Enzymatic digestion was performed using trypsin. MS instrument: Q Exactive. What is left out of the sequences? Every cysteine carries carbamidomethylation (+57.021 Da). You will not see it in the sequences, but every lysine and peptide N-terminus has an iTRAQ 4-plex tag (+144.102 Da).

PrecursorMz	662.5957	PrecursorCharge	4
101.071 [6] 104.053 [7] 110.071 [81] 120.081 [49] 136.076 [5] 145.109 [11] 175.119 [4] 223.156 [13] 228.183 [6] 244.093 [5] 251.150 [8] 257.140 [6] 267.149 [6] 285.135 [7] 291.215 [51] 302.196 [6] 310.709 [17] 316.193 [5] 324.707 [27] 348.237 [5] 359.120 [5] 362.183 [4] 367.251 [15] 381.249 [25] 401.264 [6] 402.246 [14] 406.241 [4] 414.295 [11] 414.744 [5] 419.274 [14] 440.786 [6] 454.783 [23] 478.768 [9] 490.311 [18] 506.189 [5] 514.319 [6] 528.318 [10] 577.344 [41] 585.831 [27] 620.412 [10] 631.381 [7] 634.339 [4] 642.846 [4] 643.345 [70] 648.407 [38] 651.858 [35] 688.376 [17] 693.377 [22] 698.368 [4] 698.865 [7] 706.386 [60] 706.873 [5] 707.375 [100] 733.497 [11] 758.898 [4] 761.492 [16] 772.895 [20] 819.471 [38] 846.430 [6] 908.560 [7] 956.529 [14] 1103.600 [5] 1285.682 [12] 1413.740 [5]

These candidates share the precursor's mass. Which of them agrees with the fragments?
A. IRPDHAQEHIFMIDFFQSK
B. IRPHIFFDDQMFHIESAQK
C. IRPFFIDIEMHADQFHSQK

Answer: B
Matching b and y ions: 2 for A, 24 for B and 3 for C.

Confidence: 99%
Fragment assignments:
y(1) 291.22
y(2) 419.27
y(3) 490.31
y(4) 577.34
y(5) 706.39
y(6) 819.47
y(7) 956.53
y(7)++ 478.77
y(8) 1103.60
b(2) 414.30
b(4) 648.41
b(4)++ 324.71
b(5) 761.49
b(5)++ 381.25
b(6) 908.56
b(6)++ 454.78
b(7)++ 528.32
b(8)++ 585.83
b(9) 1285.68
b(9)++ 643.35
b(10) 1413.74
b(10)++ 707.38
b(11)++ 772.90
b(12)++ 846.43
y(2)-H2O 401.26
y(2)-NH3 402.25
y(5)-H2O 688.38
b(4)-NH3 631.38
b(4)-NH3++ 316.19
b(9)-H2O++ 634.34
b(10)-H2O++ 698.37
b(10)-NH3++ 698.87
a(4) 620.41
a(5) 733.50
internal HI-CO 223.16
internal DQ 244.09
internal HI 251.15
internal FH-CO 257.14
internal FH 285.14
internal DDQ 359.12
internal FDDQ 506.19
imm. Q 101.07
imm. M 104.05
imm. H 110.07
imm. F 120.08
whole tag 145.11